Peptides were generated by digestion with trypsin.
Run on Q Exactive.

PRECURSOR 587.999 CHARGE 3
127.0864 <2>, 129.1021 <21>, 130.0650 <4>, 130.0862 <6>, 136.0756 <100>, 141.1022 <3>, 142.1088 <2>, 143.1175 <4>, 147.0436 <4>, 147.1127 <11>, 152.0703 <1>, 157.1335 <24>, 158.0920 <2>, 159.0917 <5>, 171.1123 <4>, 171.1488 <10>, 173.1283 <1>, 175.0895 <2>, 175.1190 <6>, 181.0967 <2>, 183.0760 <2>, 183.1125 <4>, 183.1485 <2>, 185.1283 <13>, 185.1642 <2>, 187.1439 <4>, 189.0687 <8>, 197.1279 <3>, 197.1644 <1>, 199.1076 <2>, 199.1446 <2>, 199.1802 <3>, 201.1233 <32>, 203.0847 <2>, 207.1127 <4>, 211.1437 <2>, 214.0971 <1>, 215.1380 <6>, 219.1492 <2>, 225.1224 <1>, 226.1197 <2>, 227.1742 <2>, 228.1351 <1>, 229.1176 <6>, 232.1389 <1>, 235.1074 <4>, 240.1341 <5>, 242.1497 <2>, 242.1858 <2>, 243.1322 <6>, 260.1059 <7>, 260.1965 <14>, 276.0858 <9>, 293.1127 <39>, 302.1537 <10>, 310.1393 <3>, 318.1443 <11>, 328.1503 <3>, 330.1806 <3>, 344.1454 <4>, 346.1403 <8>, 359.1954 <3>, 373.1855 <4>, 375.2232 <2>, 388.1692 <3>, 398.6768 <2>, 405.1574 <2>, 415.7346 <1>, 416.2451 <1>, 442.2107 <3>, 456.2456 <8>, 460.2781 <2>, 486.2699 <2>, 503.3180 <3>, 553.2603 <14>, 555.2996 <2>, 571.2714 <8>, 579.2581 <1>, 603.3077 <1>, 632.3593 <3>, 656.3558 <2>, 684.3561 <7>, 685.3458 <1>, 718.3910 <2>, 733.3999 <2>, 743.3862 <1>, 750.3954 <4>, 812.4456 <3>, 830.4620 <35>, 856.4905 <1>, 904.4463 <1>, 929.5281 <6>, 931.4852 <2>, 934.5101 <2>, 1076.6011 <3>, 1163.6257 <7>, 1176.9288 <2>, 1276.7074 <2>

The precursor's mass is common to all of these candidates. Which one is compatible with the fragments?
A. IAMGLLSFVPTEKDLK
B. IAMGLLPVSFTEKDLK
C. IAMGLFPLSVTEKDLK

IAMGLLSFVPTEKDLK (A). How many b and y ions match? 15 for A, 11 for B and 10 for C.

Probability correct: 99%
Identified fragments: 129.1021 (y1-H2O) | 130.0862 (y1-NH3) | 147.1127 (y1) | 157.1335 (a2) | 185.1283 (b2) | 242.1858 (y2-H2O) | 260.1059 (internal AMG) | 260.1965 (y2) | 302.1537 (internal MGL) | 310.1393 (internal PTE-H2O) | 328.1503 (internal PTE) | 373.1855 (b4) | 375.2232 (y3) | 415.7346 (y7²⁺) | 456.2456 (internal PTEK) | 486.2699 (b5) | 503.3180 (y4) | 571.2714 (internal PTEKD) | 632.3593 (y5) | 684.3561 (internal PTEKDL) | 733.3999 (y6) | 743.3862 (b14-NH3²⁺) | 812.4456 (y7-H2O) | 830.4620 (y7) | 929.5281 (y8) | 1076.6011 (y9) | 1163.6257 (y10) | 1276.7074 (y11)